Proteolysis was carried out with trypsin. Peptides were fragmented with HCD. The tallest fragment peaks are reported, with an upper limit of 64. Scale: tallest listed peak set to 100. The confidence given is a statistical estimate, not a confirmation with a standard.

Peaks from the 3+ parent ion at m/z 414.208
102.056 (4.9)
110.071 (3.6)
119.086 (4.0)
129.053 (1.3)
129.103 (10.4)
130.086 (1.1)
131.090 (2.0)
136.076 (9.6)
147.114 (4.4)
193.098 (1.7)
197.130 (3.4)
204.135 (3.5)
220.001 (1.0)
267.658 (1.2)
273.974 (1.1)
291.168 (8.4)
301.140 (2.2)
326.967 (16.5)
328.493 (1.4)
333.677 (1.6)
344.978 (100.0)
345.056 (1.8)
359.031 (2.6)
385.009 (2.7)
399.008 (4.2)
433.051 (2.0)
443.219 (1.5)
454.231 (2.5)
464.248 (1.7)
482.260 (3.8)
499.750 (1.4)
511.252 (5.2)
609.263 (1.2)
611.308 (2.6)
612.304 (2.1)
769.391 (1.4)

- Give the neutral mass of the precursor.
  Subtract 1.00728 from the m/z and multiply the result by 3: 1239.602 Da.

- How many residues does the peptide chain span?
  The peptide is 11 residues long.

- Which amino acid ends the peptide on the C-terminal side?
  K, lysine.

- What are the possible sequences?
  ELKEETGYSGK (confidence 0.99)

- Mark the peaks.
  m/z 129.103: y(1)-H2O+
m/z 136.076: imm Y
m/z 291.168: y(3)+
m/z 511.252: y(5)+
m/z 102.056: a(1)+
m/z 147.114: y(1)+
m/z 482.260: b(4)-H2O+
m/z 204.135: y(2)+
m/z 611.308: b(5)-H2O+
m/z 454.231: y(4)+
m/z 612.304: y(6)+
m/z 499.750: y(9)++
m/z 130.086: y(1)-NH3+